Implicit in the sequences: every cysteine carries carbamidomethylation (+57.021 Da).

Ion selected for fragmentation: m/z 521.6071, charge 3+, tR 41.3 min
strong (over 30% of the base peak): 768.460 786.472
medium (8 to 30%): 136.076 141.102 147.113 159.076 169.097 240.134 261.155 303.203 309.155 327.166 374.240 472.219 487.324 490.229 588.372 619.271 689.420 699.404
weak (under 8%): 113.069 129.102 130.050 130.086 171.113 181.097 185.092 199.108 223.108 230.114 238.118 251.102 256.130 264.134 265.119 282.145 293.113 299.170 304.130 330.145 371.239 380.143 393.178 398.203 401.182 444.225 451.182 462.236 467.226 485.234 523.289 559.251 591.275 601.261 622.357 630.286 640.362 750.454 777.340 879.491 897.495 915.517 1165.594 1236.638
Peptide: ASPAASYEPTTIAGVK, almost certain
Formula: C69H111N17O24; Calculated monoisotopic mass: 1561.7988 Da; Share of listed intensity explained: 81%; Bonds covered: 13 of 15; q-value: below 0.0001; Organism: Sordaria macrospora; Measured neutral mass: 1561.799 Da; Cleavage: one end was not made by the enzyme
Assignments: y1 +K 147.11 | y3 +GV 303.20 | y4 +A 374.24 | y5 +I 487.32 | y6 +T 588.37 | y7 +T 689.42 | y8 +P 786.47 | y9 +E 915.52 | y12 +ASY 1236.64 | b2 +AS 159.08 | b3 +P 256.13 | b4 +A 327.17 | b5 +A 398.20 | b6 +S 485.23 | b8 +YE 777.34 | y1-H2O 129.10 | y1-NH3 130.09 | y8-H2O 768.46 | y9-H2O 897.50 | b3-H2O 238.12 | b4-H2O 309.16 | b6-H2O 467.23 | b7-H2O 630.29 | a4 299.17 | PA-CO internal 141.10 | PA internal 169.10 | PT-CO internal 171.11 | PT-H2O internal 181.10 | SP internal 185.09 | PT internal 199.11 | SY-CO internal 223.11 | AAS internal 230.11 | PAA internal 240.13 | SY internal 251.10 | YE-CO internal 265.12 | YE internal 293.11 | SYE internal 380.14 | AASY internal 393.18 | ASYE internal 451.18 | PAASY internal 490.23 | PAASYE internal 619.27 | Y immonium 136.08

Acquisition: The sample was obtained from Sordaria macrospora. Cleavage enzyme: trypsin.